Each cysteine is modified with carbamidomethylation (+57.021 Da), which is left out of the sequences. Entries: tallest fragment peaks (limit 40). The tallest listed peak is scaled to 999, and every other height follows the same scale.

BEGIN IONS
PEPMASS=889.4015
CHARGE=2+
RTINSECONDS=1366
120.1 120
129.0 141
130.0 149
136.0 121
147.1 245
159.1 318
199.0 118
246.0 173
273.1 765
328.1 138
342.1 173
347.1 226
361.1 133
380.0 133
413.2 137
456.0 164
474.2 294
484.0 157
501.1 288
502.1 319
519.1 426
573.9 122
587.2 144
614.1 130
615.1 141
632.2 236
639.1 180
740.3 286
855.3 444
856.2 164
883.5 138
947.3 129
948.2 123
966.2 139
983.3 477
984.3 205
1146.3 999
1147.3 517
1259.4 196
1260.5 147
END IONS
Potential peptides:
  TGNMDIYQDTYESIK [0.99]
Formula: C76H116N18O29S; Matched intensity: 75%; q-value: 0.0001; Source protein: CD2 antigen cytoplasmic tail-binding protein 2 homolog (holn1, Q9VKV5); Position in protein: 197-211; Taxon: Drosophila melanogaster; Residues whose order the peaks leave open: T1-G2, M4-D5, Y11-E12, S13-I14
Interpreted peaks: 147.1 [y1]; 347.1 [y3]; 639.1 [y5]; 740.3 [y6]; 855.3 [y7]; 983.3 [y8]; 1146.3 [y9]; 573.9 [y9 2+]; 1259.4 [y10]; 159.1 [b2]; 273.1 [b3]; 519.1 [b5]; 632.2 [b6]; 129.0 [y1-H2O]; 130.0 [y1-NH3]; 501.1 [b5-H2O]; 502.1 [b5-NH3]; 614.1 [b6-H2O]; 615.1 [b6-NH3]; 136.0 [imm(Y)]; 856.2 [y7 isotope]; 984.3 [y8 isotope]; 1147.3 [y9 isotope]; 1260.5 [y10 isotope]

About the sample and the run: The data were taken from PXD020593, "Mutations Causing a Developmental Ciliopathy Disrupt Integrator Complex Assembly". Organisms in this study: Drosophila melanogaster and Homo sapiens. The study identifies INTS13 germline variants in families with an oral-facial-digital ciliopathy and tests how they affect Integrator complex assembly. These runs are affinity pull-downs from nuclear extracts of S2 cells expressing tagged wild-type INTS13, the two patient-derived INTS13 variants, or INTS15, compared with control pull-downs, to identify co-purifying Integrator subunits. Sample details: strain: S2. Protein digestion was performed with trypsin. For these measurements the instrument was Orbitrap Fusion. Fragments were measured at unit resolution, so match them within 0.5 m/z.